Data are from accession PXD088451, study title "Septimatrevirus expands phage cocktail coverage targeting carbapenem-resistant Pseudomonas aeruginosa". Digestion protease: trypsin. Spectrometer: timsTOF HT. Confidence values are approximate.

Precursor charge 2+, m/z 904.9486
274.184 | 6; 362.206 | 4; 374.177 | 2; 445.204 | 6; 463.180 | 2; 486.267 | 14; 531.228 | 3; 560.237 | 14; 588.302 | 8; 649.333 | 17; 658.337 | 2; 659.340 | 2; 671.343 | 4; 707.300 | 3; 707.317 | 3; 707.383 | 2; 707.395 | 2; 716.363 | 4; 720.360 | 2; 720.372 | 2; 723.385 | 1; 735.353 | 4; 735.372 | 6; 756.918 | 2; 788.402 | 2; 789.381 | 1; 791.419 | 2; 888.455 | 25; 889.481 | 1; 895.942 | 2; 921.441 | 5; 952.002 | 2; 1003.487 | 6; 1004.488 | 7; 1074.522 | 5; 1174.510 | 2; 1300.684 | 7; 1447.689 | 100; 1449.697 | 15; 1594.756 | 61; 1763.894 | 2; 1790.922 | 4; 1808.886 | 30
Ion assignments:
- 274.184: y2
- 486.267: y4
- 649.333: y5
- 720.372: y6
- 791.419: y7
- 888.455: y8
- 1003.487: y9
- 1074.522: y10
- 1447.689: y13
- 1594.756: y14
- 362.206: b3
- 588.302: b5
- 735.372: b6
- 921.441: b8
- 789.381: y14-NH3(2+)
- 788.402: b7-H2O
- 895.942: prec-H2O(2+)
- 1808.886: prec
- 463.180: EFAD internal
- 560.237: PEFAD internal
- 1004.488: y9 M+1
First choice: TLFPEFADPAAYPDVR
Match probability: 0.99
Error: +2.5 ppm | Protein: Uncharacterized protein (A0A6M4BD11) | Location: 11-26 | Measured neutral mass: 1807.883 Da | Residues the ladder does not order: T1-L2, P4-E5, P13-D14, V15-R16